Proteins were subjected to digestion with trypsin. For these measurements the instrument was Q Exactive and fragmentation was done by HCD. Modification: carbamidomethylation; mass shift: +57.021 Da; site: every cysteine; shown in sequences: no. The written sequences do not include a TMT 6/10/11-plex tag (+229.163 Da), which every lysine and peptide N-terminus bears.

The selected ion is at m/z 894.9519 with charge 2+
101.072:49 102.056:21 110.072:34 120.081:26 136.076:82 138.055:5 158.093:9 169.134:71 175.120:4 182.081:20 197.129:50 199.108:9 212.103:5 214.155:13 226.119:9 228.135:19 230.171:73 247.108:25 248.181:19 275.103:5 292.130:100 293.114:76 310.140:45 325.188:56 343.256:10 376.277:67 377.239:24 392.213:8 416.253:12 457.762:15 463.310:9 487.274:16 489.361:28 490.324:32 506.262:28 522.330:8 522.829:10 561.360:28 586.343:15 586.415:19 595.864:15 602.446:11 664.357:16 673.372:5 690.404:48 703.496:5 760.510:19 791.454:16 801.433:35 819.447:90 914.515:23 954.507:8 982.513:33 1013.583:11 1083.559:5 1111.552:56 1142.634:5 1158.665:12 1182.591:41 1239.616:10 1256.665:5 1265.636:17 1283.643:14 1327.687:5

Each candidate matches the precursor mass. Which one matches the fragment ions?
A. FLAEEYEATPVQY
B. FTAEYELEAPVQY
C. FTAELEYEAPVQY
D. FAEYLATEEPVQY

Answer: A
The b and y ion matches total 12 for A, 7 for B, 8 for C and 5 for D.

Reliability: very high
Peak annotations:
| m/z | ion |
|---|---|
| 292.130 | y2-H2O |
| 819.447 | b5 |
| 136.076 | Imm-Y |
| 293.114 | y2-NH3 |
| 230.171 | cleaved tag |
| 169.134 | int. PV-CO |
| 325.188 | int. PVQ |
| 1111.552 | b7 |
| 197.129 | int. PV |
| 101.072 | Imm-Q |
| 690.404 | b4 |
| 310.140 | y2 |
| 1182.591 | b8 |
| 801.433 | b5-H2O |
| 982.513 | b6 |
| 490.324 | b2 |
| 561.360 | b3 |
| 506.262 | y4 |
| 120.081 | Imm-F |
| 377.239 | b1 |
| 102.056 | Imm-E |
| 182.081 | y1 |
| 228.135 | int. VQ |
| 1265.636 | b9-H2O |
| 791.454 | a5 |
| 1283.643 | b9 |
| 199.108 | int. TP |
| 1083.559 | a7 |